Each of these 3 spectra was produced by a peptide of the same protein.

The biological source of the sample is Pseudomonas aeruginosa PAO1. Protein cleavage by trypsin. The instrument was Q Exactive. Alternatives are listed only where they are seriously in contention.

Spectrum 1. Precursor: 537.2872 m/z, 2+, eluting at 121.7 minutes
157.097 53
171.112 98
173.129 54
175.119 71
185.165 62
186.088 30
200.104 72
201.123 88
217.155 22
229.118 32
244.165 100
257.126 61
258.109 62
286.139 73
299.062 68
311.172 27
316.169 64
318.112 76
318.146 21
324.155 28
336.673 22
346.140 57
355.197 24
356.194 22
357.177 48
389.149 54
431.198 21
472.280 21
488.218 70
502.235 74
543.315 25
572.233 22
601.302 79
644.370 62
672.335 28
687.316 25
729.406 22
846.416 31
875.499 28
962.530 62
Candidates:
1. VADAMLAQGVV | high
Fragment annotation: b2 (171.112); b6 (601.302); int(DAM) (318.112); b3 (286.139); b5 (488.218); int(AML) (316.169); int(ADA) (258.109); int(AQG) (257.126); int(ADAM) (389.149); b4 (357.177); b7 (672.335); int(AQGV) (356.194); y2 (217.155); int(DAML) (431.198)

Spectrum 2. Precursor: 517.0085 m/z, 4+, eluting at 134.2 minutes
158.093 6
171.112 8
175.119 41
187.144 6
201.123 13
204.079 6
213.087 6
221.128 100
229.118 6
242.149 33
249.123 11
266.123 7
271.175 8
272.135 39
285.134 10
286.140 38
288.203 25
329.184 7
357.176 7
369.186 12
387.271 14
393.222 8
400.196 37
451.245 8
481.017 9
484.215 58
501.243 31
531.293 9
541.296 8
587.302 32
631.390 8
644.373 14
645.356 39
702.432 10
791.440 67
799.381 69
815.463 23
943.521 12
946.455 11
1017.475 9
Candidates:
1. RDPDQPEFHQAVEEVLR | high
Fragment annotation: b4 (484.215); y1 (175.119); b2 (272.135); y5 (645.356); y2 (288.203); y7 (815.463); y3 (387.271); y8 (943.521); b3 (369.186); y2-NH3 (271.175); y1-NH3 (158.093)

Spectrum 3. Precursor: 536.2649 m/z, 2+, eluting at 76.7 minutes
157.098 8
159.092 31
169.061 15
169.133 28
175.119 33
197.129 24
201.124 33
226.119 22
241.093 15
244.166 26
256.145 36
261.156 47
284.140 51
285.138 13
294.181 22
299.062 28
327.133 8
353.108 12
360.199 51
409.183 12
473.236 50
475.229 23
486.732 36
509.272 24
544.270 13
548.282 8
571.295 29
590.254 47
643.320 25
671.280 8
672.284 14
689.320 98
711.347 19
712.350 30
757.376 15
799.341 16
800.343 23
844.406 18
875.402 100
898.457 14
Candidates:
1. VPWVDDQGR | high
Fragment annotation: y7 (875.402); y6 (689.320); int(PW) (284.140); y3 (360.199); y5 (590.254); y8++ (486.732); int(PW-CO) (256.145); y1 (175.119); W immonium (159.092); a2 (169.133); b2 (197.129); y4 (475.229)
Likely co-fragmented peptide: DGVHFDQM[Oxidation]IAPDNK, charge 3, m/z 534.91; its peaks: y2 (261.156); b4 (409.183); y4 (473.236); y5 (544.270); b6 (671.280); b7 (799.341)

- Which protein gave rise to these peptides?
  Glutamate dehydrogenase (gdhA, Q9HVJ7).

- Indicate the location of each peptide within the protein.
  RDPDQPEFHQAVEEVLR (15-31), VPWVDDQGR (63-71), VADAMLAQGVV (435-445).

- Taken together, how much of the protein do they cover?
  Sequence coverage is 8% (37 of 445 residues).